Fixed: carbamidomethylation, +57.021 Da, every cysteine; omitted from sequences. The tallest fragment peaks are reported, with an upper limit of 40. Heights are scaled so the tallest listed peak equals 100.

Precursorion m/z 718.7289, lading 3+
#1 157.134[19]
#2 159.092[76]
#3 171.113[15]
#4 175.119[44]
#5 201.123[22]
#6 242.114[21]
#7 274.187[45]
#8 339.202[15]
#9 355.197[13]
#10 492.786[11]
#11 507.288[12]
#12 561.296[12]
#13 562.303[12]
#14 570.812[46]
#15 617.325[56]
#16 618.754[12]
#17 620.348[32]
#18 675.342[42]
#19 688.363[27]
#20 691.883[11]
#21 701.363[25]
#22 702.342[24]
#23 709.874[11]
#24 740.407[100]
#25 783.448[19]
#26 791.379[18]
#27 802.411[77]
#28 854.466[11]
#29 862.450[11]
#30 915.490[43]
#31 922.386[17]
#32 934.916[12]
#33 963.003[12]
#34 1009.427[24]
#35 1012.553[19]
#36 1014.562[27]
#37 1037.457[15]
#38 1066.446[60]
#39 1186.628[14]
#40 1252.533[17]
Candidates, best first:
1) KDSRFPAPLQVINAPTGSGAK - strong
Chemical formula: C95H156N28O29
Theoretical neutral mass: 2153.1593 Da
Precursor mass error: +2.6 ppm
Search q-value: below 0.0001
Organism: Frankia alni
Precursor neutral mass: 2153.165 Da
Order taken from the database: K1-A7, P8-L9, I12-N13, P15-K21
Matched peaks: y2-NH3 (201.123), int. PLQ (339.202), b10-NH3(2+) (562.303), b10(2+) (570.812), y7 (617.325), b11(2+) (620.348), y8 (688.363), b7 (802.411), y10 (915.490), b9 (1012.553), y11 (1014.562)
Further peaks fit a co-eluting peptide: ALWGSMDDQNATK (2+, m/z 718.83): y5 (561.296), y9 (1009.427), y10 (1066.446), y11 (1252.533)

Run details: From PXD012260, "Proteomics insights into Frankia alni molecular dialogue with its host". Source organism: Frankia alni ACN14a. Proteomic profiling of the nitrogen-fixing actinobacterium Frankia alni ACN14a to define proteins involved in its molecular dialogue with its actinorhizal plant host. Sample details: strain: ACN14a. Protein digestion was performed with trypsin. For these measurements the instrument was Q Exactive.